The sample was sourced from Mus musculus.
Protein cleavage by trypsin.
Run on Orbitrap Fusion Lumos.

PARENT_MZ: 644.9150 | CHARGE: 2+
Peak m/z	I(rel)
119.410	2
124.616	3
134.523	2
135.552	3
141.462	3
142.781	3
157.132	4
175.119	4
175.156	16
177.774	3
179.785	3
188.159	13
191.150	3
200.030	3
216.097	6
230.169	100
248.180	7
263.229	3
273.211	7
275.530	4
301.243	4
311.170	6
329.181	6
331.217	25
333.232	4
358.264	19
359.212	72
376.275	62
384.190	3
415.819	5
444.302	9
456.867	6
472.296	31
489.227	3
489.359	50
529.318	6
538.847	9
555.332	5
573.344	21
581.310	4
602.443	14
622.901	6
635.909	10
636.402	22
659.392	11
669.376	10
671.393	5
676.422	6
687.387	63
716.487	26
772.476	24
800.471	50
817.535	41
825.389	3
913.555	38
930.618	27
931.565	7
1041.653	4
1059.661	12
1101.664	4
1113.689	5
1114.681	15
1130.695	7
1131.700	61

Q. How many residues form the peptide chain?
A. It contains 7 residues.

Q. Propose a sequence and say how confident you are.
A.
* (+229.16)-ELTNILK(+229.16), probability 98%

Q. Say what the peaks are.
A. int TN (216.10) | whole tag (230.17) | int LTN-H2O (311.17) | int LTN (329.18) | a1 (331.22) | y1-H2O (358.26) | b1 (359.21) | y1 (376.28) | a2 (444.30) | b2 (472.30) | y2 (489.36) | b3-H2O (555.33) | b3 (573.34) | y3 (602.44) | p-H2O 2+ (635.91) | p-NH3 2+ (636.40) | a4 (659.39) | b4-H2O (669.38) | b4 (687.39) | y4 (716.49) | a5 (772.48) | b5 (800.47) | y5 (817.54) | b6 (913.56) | y6 (930.62)

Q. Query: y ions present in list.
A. y1, y2, y3, y4, y5 and y6.

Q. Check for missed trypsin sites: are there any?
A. The peptide contains none.

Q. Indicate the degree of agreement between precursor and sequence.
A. The computed m/z is 644.9157; the error is therefore -1.0 ppm.